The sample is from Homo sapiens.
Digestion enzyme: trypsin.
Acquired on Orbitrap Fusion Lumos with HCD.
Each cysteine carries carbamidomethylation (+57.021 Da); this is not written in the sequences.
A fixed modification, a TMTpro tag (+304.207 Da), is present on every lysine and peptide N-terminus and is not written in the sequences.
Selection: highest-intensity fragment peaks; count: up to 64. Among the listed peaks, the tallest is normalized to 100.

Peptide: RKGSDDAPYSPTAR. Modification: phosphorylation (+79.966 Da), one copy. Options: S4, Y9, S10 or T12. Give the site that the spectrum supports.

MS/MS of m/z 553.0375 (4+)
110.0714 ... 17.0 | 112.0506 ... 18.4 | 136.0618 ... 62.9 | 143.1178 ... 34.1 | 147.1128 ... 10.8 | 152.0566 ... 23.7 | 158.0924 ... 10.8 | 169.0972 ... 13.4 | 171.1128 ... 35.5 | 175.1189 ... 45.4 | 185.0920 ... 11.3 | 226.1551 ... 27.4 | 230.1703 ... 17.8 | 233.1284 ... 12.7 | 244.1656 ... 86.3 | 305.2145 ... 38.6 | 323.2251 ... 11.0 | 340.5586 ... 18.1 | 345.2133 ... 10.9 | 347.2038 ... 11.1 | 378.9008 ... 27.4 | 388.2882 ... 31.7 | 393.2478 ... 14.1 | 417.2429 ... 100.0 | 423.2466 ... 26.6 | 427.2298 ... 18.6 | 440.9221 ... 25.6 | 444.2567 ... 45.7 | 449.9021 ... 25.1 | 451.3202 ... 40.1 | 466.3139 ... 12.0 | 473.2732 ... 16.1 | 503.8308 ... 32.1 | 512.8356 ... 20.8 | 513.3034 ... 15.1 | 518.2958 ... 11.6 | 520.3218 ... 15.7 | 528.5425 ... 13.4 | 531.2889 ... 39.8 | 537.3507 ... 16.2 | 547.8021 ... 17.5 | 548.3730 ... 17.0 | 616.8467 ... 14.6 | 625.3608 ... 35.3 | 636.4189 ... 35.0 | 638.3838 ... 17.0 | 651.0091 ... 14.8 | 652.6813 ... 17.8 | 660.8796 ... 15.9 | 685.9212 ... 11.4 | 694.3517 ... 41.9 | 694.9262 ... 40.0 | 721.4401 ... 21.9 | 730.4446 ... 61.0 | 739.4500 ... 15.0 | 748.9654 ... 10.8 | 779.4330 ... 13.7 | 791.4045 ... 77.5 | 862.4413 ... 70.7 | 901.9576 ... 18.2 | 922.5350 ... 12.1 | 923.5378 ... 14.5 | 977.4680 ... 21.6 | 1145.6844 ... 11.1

The modification is on S4: RKGS(+79.97)DDAPYSPTAR. A fit to y6 at 694.3517, y7 at 791.4045 and y8 at 862.4413 is obtained with S4 and not with Y9. S4 fits y6 at 694.3517, y7 at 791.4045 and y8 at 862.4413; the alternative, S10, fails to. For y4 at 444.2567, y7 at 791.4045 and y8 at 862.4413, S4 gives a match and placement on T12 gives none.

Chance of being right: 0.99
Fragment annotation:
y1-NH3	158.0924
y1	175.1189
whole tag	305.2145
y3	347.2038
y4-NH3	427.2298
y4	444.2567
b6^3+	449.9021
prec-H3PO4^4+	528.5425
y5	531.2889
b6-H3PO4^2+	625.3608
b7-H3PO4^2+	660.8796
y6	694.3517
y7	791.4045
y8	862.4413
y9	977.4680